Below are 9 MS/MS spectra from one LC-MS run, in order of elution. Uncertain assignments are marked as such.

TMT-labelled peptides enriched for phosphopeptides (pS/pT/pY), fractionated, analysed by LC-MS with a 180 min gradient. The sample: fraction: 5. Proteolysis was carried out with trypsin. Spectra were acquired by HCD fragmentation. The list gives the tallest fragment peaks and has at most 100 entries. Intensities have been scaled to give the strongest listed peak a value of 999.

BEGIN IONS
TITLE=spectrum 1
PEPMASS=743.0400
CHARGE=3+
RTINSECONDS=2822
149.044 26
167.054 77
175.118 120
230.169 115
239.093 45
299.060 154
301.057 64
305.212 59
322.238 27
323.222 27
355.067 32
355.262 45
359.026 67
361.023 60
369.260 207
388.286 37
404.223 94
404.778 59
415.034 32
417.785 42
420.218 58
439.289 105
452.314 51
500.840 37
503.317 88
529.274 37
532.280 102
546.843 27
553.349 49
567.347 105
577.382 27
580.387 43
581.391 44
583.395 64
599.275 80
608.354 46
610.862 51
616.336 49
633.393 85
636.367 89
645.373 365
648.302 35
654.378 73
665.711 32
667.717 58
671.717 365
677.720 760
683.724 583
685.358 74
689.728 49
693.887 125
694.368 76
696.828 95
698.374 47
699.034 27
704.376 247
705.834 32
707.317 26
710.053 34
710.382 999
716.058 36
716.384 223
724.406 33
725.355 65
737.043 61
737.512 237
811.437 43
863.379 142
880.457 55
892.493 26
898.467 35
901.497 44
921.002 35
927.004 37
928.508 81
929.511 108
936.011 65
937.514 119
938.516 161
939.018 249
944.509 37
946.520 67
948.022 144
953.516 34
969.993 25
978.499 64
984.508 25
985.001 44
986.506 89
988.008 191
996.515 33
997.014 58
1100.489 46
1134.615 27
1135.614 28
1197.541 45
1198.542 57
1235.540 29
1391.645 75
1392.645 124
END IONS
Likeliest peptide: (+304.21)-K(+304.21)AS(+79.97)QQSS(+79.97)PIQTQR, 98%
Mass error: -3.3 ppm; Bonds covered: 6 of 12; Observed mass: 2226.098 Da; Residues whose order the peaks leave open: S3-Q5, S6-I9, T11-Q12
Identified fragments:
* 175.118 = y1
* 305.212 = cleaved tag
* 369.260 = b1++
* 404.223 = y3
* 404.778 = b2++
* 439.289 = b3-H3PO4++
* 503.317 = b4-H3PO4++
* 532.280 = y4
* 567.347 = b5-H3PO4++
* 610.862 = b6-H3PO4++
* 616.336 = b5++
* 710.382 = precursor-H3PO4+++
* 724.406 = y6-H2O
* 737.512 = b1
* 811.437 = y7-H3PO4
* 898.467 = y8-H3PO4
* 1235.540 = y10-NH3

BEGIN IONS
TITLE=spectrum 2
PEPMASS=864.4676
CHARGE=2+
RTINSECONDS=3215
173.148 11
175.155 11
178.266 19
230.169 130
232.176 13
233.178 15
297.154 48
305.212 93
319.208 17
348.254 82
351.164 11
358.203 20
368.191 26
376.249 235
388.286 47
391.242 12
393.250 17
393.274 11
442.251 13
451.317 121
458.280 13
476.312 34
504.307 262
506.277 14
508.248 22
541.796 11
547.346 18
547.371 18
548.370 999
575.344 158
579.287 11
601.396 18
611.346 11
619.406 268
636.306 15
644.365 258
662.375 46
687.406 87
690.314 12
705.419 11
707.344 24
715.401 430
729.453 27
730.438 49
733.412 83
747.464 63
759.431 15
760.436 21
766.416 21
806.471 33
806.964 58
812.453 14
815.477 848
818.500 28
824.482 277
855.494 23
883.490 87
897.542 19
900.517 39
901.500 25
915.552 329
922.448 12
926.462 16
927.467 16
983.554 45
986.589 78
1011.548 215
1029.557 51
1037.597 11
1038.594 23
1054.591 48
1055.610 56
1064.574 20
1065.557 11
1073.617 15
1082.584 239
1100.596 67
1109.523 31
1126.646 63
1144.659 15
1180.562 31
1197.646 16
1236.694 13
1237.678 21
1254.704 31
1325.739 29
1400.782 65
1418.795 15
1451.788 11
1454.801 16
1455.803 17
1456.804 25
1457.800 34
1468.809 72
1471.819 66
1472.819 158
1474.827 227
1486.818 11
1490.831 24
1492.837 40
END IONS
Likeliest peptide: (+304.21)-AQAS(+79.97)APAQAPK(+304.21), 98%
Mass error: -3.3 ppm; Bonds covered: 10 of 10; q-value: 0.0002; Observed mass: 1726.921 Da; Residues whose order the peaks leave open: none
Identified fragments:
* 297.154 = internal-PAQ
* 305.212 = cleaved tag
* 348.254 = a1
* 368.191 = internal-APAQ
* 376.249 = b1
* 451.317 = y1
* 458.280 = y6++
* 476.312 = a2
* 504.307 = b2
* 547.346 = a3
* 548.370 = y2
* 575.344 = b3
* 601.396 = y3-H2O
* 619.406 = y3
* 644.365 = b4-H3PO4
* 715.401 = b5-H3PO4
* 729.453 = y4-H2O
* 730.438 = y4-NH3
* 747.464 = y4
* 812.453 = b6-H3PO4
* 815.477 = precursor-H3PO4++
* 818.500 = y5
* 883.490 = b7-H3PO4
* 915.552 = y6
* 986.589 = y7
* 1011.548 = b8-H3PO4
* 1055.610 = y8-H3PO4
* 1082.584 = b9-H3PO4
* 1109.523 = b8
* 1126.646 = y9-H3PO4
* 1180.562 = b9
* 1254.704 = y10-H3PO4

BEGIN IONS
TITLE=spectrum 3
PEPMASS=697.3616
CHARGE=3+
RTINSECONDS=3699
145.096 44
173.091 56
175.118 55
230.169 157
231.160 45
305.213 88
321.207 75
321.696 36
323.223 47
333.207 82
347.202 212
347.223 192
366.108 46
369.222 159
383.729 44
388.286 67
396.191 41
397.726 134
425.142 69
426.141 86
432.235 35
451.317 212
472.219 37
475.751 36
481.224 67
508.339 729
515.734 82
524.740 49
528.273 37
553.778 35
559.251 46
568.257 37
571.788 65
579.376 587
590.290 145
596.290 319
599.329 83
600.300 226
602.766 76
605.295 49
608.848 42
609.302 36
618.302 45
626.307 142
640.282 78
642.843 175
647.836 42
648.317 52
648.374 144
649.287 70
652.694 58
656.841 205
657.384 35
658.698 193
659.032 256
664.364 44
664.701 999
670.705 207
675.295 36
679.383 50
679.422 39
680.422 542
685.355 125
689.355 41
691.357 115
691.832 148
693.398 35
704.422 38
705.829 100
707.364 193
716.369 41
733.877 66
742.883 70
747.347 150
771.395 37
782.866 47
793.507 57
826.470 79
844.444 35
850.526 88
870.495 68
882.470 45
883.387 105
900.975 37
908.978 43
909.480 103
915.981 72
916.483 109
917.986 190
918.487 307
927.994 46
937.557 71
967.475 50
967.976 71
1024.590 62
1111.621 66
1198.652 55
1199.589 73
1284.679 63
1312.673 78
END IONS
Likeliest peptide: (+304.21)-RYS(+79.97)TSSSSGLTAGK(+304.21), 98%
Mass error: -3.5 ppm; Bonds covered: 12 of 13; Observed mass: 2089.063 Da; Residues whose order the peaks leave open: Y2-S3
Identified fragments:
* 145.096 = internal-TA-CO
* 173.091 = internal-TA
* 231.160 = b1++
* 305.213 = cleaved tag
* 347.202 = b3-H3PO4++
* 396.191 = b3++
* 397.726 = b4-H3PO4++
* 451.317 = y1
* 481.224 = b5-H2O++
* 508.339 = y2
* 524.740 = b6-H2O++
* 528.273 = b7-H3PO4++
* 568.257 = b7-H2O++
* 571.788 = b8-H3PO4++
* 579.376 = y3
* 600.300 = b9-H3PO4++
* 640.282 = b9-H2O++
* 649.287 = b9++
* 656.841 = b10-H3PO4++
* 664.701 = precursor-H3PO4+++
* 680.422 = y4
* 691.357 = precursor-H2O+++
* 693.398 = b3-H3PO4
* 705.829 = b10++
* 707.364 = b11-H3PO4++
* 742.883 = b12-H3PO4++
* 747.347 = b11-H2O++
* 771.395 = b13-H3PO4++
* 782.866 = b12-H2O++
* 793.507 = y5
* 850.526 = y6
* 937.557 = y7
* 1024.590 = y8
* 1111.621 = y9
* 1198.652 = y10
* 1199.589 = b9-H3PO4
* 1312.673 = b10-H3PO4

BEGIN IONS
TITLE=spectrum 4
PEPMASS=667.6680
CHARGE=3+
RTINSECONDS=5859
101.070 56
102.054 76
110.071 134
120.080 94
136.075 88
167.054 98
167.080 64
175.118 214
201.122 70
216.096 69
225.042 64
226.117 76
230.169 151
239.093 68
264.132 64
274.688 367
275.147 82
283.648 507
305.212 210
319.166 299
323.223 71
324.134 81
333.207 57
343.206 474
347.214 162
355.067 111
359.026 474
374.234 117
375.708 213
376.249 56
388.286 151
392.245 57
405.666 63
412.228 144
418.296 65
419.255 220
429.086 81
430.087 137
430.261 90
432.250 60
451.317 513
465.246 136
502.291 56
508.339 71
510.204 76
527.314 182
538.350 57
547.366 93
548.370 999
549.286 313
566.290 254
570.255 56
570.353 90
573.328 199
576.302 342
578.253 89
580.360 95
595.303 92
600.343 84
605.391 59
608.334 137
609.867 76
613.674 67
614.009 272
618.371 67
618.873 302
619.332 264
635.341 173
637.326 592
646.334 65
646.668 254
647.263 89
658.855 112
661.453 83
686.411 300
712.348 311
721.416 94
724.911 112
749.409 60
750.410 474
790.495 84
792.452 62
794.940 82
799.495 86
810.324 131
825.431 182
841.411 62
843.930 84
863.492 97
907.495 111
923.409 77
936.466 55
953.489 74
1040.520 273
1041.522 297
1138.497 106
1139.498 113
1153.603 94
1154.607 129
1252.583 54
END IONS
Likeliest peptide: (+304.21)-NM(+15.99)ALLSQLYHS(+79.97)PAR, 99%
Mass error: -2.7 ppm; Bonds covered: 11 of 13; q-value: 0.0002; Observed mass: 1999.982 Da; Residues whose order the peaks leave open: S6-Q7, P12-A13
Identified fragments:
* 101.070 = imm. Q
* 110.071 = imm. H
* 136.075 = imm. Y
* 175.118 = y1
* 275.147 = y5-H3PO4++
* 305.212 = cleaved tag
* 324.134 = y5++
* 343.206 = y3
* 405.666 = y6++
* 412.228 = y4-H3PO4
* 419.255 = b1
* 502.291 = b2-CH4SO
* 510.204 = y4
* 549.286 = y5-H3PO4
* 566.290 = b2
* 573.328 = b3-CH4SO
* 637.326 = b3
* 646.334 = precursor-CH4SO+++
* 647.263 = y5
* 686.411 = b4-CH4SO
* 712.348 = y6-H3PO4
* 750.410 = b4
* 799.495 = b5-CH4SO
* 810.324 = y6
* 825.431 = y7-H3PO4
* 863.492 = b5
* 923.409 = y7
* 953.489 = y8-H3PO4
* 1040.520 = y9-H3PO4
* 1041.522 = y9-H3PO4 iso1
* 1138.497 = y9
* 1139.498 = y9 iso1
* 1153.603 = y10-H3PO4
* 1154.607 = y10-H3PO4 iso1

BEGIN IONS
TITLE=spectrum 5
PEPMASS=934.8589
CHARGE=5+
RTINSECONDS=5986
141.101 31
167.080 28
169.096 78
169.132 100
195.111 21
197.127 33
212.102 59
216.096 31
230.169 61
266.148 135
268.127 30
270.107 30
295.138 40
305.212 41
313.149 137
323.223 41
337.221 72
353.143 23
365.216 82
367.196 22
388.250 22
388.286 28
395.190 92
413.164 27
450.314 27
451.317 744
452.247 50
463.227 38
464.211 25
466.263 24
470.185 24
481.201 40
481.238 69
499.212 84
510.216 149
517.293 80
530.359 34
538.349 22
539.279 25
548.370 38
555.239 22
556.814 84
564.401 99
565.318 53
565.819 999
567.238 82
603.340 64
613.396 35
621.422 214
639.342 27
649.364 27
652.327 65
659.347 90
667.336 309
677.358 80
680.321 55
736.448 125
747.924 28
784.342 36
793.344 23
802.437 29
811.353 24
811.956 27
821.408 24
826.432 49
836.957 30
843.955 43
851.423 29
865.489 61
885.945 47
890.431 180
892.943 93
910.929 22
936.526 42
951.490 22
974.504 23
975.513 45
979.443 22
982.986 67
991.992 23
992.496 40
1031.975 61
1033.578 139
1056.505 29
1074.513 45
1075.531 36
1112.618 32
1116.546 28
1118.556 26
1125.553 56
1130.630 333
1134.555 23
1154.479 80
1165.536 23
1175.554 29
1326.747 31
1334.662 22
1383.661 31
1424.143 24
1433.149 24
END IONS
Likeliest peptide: (+304.21)-M(+15.99)SQPGS(+79.97)PSPK(+304.21)T(+79.97)PTPSTPGDTQPNTPAPVPPAEDGIK(+304.21), 70% or (+304.21)-M(+15.99)SQPGS(+79.97)PSPK(+304.21)TPT(+79.97)PSTPGDTQPNTPAPVPPAEDGIK(+304.21), 10% or (+304.21)-M(+15.99)SQPGSPS(+79.97)PK(+304.21)T(+79.97)PTPSTPGDTQPNTPAPVPPAEDGIK(+304.21), 10% or (+304.21)-M(+15.99)SQPGS(+79.97)PS(+79.97)PK(+304.21)TPTPSTPGDTQPNTPAPVPPAEDGIK(+304.21), 5%
The doubt is over which residue is modified.
Observed mass: 4669.258 Da
Identified fragments (best match):
* 141.101 = internal-PA-CO
* 169.096 = internal-PA
* 169.132 = internal-PV-CO
* 195.111 = internal-PP
* 197.127 = internal-PV
* 212.102 = internal-PN
* 216.096 = internal-SQ
* 266.148 = internal-PAP
* 270.107 = internal-PGD
* 295.138 = internal-SQP-H2O
* 305.212 = cleaved tag
* 313.149 = internal-SQP
* 365.216 = internal-PAPV
* 367.196 = internal-TPAP
* 395.190 = internal-PPAE
* 413.164 = internal-PAED
* 451.317 = y1
* 452.247 = b1
* 470.185 = internal-PAEDG
* 481.238 = internal-PNTPA
* 499.212 = internal-PGDTQ
* 510.216 = internal-PPAED
* 517.293 = y7++
* 530.359 = internal-PK(+304.21)
* 539.279 = b2
* 555.239 = internal-PSTPGD
* 556.814 = y8-H2O++
* 564.401 = y2
* 565.819 = y8++
* 567.238 = internal-PPAEDG
* 603.340 = b3-CH4SO
* 621.422 = y3
* 639.342 = a3
* 667.336 = b3
* 736.448 = y4
* 747.924 = y12++
* 802.437 = b10-H3PO4++
* 821.408 = b5
* 851.423 = b10++
* 865.489 = y5
* 890.431 = b6-H3PO4
* 892.943 = b11-H3PO4++
* 936.526 = y6
* 991.992 = b13-H3PO4++
* 992.496 = b13-H3PO4++ iso1
* 1031.975 = b13-H2O++
* 1033.578 = y7
* 1074.513 = b8-H3PO4
* 1112.618 = y8-H2O
* 1130.630 = y8
* 1134.555 = b16-H3PO4++
* 1154.479 = b8-H2O
* 1326.747 = y10
* 1383.661 = b21-H3PO4++
* 1424.143 = b21-NH3++

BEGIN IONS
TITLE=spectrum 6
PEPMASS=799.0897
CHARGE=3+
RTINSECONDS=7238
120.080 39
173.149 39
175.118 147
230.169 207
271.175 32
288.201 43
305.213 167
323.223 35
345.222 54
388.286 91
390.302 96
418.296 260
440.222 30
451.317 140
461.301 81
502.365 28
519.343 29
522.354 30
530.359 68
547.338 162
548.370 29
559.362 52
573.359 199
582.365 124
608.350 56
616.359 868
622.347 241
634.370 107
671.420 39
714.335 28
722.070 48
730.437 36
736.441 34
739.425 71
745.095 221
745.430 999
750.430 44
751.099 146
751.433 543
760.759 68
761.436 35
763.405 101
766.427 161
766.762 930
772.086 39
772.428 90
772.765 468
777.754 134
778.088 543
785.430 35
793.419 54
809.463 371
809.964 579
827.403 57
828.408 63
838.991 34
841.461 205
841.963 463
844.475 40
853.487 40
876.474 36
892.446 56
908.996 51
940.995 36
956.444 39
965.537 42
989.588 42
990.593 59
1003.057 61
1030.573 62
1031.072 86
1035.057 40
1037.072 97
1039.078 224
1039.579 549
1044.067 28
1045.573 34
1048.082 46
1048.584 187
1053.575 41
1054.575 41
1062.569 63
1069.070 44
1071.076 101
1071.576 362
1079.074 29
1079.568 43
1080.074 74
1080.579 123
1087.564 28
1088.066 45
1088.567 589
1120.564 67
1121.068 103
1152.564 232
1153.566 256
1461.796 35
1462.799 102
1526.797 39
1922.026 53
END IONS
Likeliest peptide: (+304.21)-LES(+79.97)PK(+304.21)PVESFASM(+15.99)LR, 99%
Mass error: -1.8 ppm; Bonds covered: 8 of 14; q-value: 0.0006; Observed mass: 2394.247 Da; Residues whose order the peaks leave open: P4-K5, P6-V7, S9-M13
Identified fragments:
* 120.080 = imm. F
* 175.118 = y1
* 271.175 = y2-NH3
* 288.201 = y2
* 305.213 = cleaved tag
* 390.302 = a1
* 418.296 = b1
* 519.343 = a2
* 547.338 = b2
* 573.359 = b5-H3PO4++
* 616.359 = b3-H3PO4
* 622.347 = b5++
* 671.420 = b7-H3PO4++
* 714.335 = b3
* 763.405 = y7-CH4SO
* 766.427 = precursor-H3PO4+++
* 777.754 = precursor-CH4SO+++
* 809.463 = y12-CH4SO++
* 809.964 = y12-CH4SO++ iso1
* 827.403 = y7
* 841.461 = y12++
* 892.446 = y8-CH4SO
* 956.444 = y8
* 1088.567 = y10-CH4SO
* 1152.564 = y10
* 1153.566 = y10 iso1

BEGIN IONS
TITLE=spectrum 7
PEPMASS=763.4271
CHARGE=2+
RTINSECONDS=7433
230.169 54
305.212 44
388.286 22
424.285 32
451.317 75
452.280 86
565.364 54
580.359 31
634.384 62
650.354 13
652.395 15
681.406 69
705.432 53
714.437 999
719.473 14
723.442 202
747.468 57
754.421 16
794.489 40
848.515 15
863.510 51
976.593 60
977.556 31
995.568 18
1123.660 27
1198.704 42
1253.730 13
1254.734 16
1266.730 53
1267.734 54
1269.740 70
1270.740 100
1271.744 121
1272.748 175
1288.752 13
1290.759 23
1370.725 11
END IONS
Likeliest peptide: (+304.21)-FLS(+79.97)ITEK(+304.21), 98%
Mass error: -3.5 ppm; Bonds covered: 6 of 6; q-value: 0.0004; Observed mass: 1524.840 Da; Residues whose order the peaks leave open: none
Identified fragments:
* 305.212 = cleaved tag
* 424.285 = a1
* 451.317 = y1
* 452.280 = b1
* 565.364 = b2
* 580.359 = y2
* 634.384 = b3-H3PO4
* 681.406 = y3
* 714.437 = precursor-H3PO4++
* 747.468 = b4-H3PO4
* 754.421 = precursor-H2O++
* 794.489 = y4
* 848.515 = b5-H3PO4
* 863.510 = y5-H3PO4
* 976.593 = y6-H3PO4
* 977.556 = b6-H3PO4

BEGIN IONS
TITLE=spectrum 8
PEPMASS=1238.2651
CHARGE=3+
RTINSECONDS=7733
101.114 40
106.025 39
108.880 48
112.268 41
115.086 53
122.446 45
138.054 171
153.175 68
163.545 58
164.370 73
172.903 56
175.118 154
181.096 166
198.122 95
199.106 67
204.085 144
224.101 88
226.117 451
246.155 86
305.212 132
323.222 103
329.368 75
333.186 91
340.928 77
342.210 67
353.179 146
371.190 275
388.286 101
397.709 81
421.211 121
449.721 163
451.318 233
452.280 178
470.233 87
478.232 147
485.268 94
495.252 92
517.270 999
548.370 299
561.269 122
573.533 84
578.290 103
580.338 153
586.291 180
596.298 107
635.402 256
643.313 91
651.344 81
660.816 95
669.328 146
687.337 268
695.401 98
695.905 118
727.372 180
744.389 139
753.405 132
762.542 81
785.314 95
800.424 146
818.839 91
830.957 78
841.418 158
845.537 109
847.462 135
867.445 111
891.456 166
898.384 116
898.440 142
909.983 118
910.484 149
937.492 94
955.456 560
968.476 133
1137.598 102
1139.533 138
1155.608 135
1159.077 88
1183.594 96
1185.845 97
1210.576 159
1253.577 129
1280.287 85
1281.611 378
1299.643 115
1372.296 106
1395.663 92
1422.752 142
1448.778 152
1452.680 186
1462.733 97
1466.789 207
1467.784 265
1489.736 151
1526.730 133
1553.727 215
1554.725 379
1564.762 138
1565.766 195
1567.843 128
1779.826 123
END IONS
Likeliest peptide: (+304.21)-FGAM(+15.99)GGGGPSAAGGGTPQPTATPTLNQLLTS(+79.97)PSSAR, 98%
Mass error: -4.1 ppm; Bonds covered: 19 of 35; Observed mass: 3711.773 Da; Residues whose order the peaks leave open: G2-A3, P9-S10, P17-T22, P23-L25, N26-L29, T30-S31, P32-S33
Identified fragments:
* 175.118 = y1
* 246.155 = y2
* 305.212 = cleaved tag
* 333.186 = y3
* 371.190 = internal-PTAT
* 452.280 = b1
* 495.252 = internal-PQPTA
* 517.270 = y5
* 561.269 = y10-H2O++
* 580.338 = b3
* 586.291 = y6-H3PO4
* 596.298 = internal-PQPTAT
* 687.337 = y7-H3PO4
* 727.372 = b4
* 785.314 = y7
* 800.424 = y8-H3PO4
* 841.418 = b6
* 891.456 = b8-CH4SO
* 898.440 = b7
* 955.456 = b8
* 1139.533 = b10
* 1155.608 = y11-H3PO4
* 1210.576 = b11
* 1253.577 = y11
* 1281.611 = b12
* 1395.663 = b14
* 1452.680 = b15
* 1466.789 = y14-H3PO4
* 1467.784 = y14-H3PO4 iso1
* 1553.727 = b16
* 1554.725 = b16 iso1
* 1564.762 = y14
* 1565.766 = y14 iso1
* 1567.843 = y15-H3PO4

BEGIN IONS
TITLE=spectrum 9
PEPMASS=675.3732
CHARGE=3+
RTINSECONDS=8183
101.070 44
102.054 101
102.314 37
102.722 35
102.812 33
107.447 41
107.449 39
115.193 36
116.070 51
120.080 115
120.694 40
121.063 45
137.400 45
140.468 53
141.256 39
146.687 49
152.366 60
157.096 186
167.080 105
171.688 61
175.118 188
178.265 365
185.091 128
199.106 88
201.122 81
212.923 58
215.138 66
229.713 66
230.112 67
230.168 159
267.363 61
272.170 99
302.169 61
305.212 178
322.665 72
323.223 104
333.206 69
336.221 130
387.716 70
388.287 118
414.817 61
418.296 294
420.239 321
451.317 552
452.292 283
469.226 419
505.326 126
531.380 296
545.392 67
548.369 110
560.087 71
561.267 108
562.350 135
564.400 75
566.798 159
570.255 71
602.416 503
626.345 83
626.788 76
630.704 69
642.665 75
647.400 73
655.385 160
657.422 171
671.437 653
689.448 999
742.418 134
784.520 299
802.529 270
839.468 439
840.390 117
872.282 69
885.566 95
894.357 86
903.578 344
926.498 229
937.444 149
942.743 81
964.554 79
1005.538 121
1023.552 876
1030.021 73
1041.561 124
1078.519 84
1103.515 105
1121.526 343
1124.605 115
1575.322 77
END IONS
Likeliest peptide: (+304.21)-LLASITPSPSGQS(+79.97)IIR, 95%
Mass error: -3.0 ppm; Bonds covered: 9 of 15; Observed mass: 2023.098 Da; Residues whose order the peaks leave open: P7-S8, S10-I15
Identified fragments:
* 101.070 = imm. Q
* 157.096 = internal-PS-CO
* 167.080 = internal-PS-H2O
* 175.118 = y1
* 185.091 = internal-PS
* 199.106 = internal-TP
* 201.122 = internal-SI
* 215.138 = internal-IT
* 302.169 = internal-SIT
* 305.212 = cleaved tag
* 418.296 = b1
* 420.239 = y8-H3PO4++
* 469.226 = y8++
* 531.380 = b2
* 561.267 = y10++
* 602.416 = b3
* 655.385 = y6-H3PO4
* 671.437 = b4-H2O
* 689.448 = b4
* 742.418 = y7-H3PO4
* 784.520 = b5-H2O
* 802.529 = b5
* 839.468 = y8-H3PO4
* 840.390 = y7
* 885.566 = b6-H2O
* 903.578 = b6
* 926.498 = y9-H3PO4
* 937.444 = y8
* 1023.552 = y10-H3PO4
* 1103.515 = y10-H2O
* 1121.526 = y10
* 1124.605 = y11-H3PO4